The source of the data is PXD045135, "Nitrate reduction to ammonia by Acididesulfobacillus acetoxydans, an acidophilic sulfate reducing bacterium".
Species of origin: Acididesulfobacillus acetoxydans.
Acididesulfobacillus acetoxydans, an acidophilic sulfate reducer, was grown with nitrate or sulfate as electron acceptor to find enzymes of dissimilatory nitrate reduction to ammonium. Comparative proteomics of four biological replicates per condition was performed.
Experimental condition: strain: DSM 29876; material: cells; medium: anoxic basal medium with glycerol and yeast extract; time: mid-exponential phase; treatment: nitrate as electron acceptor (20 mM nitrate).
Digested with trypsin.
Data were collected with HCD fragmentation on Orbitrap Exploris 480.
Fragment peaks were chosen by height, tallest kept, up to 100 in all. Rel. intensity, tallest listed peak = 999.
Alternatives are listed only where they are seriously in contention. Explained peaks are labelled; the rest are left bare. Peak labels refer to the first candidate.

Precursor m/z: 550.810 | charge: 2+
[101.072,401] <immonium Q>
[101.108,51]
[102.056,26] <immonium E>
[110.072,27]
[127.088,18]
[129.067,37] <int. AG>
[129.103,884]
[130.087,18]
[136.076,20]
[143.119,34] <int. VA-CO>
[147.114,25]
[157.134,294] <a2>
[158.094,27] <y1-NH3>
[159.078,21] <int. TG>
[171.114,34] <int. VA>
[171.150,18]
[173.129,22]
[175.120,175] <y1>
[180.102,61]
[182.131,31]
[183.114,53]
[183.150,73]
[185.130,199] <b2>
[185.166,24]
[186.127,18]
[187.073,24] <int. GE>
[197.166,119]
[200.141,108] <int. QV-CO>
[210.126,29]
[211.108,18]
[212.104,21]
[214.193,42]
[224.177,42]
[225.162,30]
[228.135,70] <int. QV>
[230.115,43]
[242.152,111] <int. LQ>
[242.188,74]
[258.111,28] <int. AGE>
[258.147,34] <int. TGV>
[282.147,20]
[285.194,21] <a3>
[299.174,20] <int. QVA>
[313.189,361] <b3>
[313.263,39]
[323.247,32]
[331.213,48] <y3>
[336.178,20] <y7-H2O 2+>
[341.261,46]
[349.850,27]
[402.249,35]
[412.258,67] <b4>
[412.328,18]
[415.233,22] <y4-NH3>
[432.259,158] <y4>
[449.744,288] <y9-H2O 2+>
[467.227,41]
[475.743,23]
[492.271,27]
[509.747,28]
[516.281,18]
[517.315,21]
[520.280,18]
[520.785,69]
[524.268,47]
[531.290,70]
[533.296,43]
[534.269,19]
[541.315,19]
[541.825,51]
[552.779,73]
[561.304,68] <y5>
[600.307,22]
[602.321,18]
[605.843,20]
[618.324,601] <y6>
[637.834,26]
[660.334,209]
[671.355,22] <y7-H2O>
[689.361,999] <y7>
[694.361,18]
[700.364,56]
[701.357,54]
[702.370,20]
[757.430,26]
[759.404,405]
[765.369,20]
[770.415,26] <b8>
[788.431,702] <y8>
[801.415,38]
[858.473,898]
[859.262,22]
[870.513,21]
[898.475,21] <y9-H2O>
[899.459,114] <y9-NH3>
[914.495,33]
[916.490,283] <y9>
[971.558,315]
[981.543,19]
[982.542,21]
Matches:
1. ALQVAGETGVR (prob. 0.99)
PTMs: none | Elemental formula: C46H81N15O16 | Theoretical neutral mass: 1099.5986 Da | Explained intensity: 53% | From protein: Purine nucleoside phosphorylase (DEACI_2543, A0A8S0W8U4) | Residues: 175-185 | Organism: Acididesulfobacillus acetoxydans | Neutral mass: 1099.605 Da | Order not fixed by the main ion series: A1-L2, G9-V10
Another precursor seems to contribute: KIVVEENIR (2+, m/z 550.33): 242.188: b2, 402.249: y3, 531.290: y4, 660.334: y5, 759.404: y6, 858.473: y7, 971.558: y8